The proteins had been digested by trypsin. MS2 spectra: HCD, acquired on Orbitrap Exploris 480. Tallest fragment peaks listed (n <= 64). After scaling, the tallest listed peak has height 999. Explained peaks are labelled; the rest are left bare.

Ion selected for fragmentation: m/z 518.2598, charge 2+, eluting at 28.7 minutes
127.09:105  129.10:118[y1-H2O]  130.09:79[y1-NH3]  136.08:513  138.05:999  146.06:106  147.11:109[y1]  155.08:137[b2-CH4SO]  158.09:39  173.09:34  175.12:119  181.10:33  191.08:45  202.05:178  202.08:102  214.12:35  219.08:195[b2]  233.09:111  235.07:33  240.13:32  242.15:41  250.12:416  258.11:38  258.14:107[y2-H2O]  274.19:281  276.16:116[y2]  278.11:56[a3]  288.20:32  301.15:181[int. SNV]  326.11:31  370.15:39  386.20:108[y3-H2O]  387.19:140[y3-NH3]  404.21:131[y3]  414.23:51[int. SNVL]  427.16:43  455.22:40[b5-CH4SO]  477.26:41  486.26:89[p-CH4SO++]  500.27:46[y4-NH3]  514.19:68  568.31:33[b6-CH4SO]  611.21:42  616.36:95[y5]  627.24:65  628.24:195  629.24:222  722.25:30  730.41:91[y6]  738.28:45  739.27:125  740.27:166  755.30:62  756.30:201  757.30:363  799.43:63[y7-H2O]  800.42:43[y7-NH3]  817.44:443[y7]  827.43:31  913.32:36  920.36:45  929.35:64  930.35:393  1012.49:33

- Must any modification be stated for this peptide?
  Yes; oxidation on M2.

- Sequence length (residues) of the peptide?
  Residue count: 9.

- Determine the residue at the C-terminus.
  Lysine (K).

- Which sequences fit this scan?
  - AM(ox)SNVLQEK | 0.99

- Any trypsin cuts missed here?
  There are none.

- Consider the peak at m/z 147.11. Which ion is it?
  The peak at m/z 147.11 is the ion y1, which here means the last residue (K), charge 1+.

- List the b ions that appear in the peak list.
  b2.

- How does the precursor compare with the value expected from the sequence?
  Calculated m/z 518.2606 implies an error of -1.5 ppm.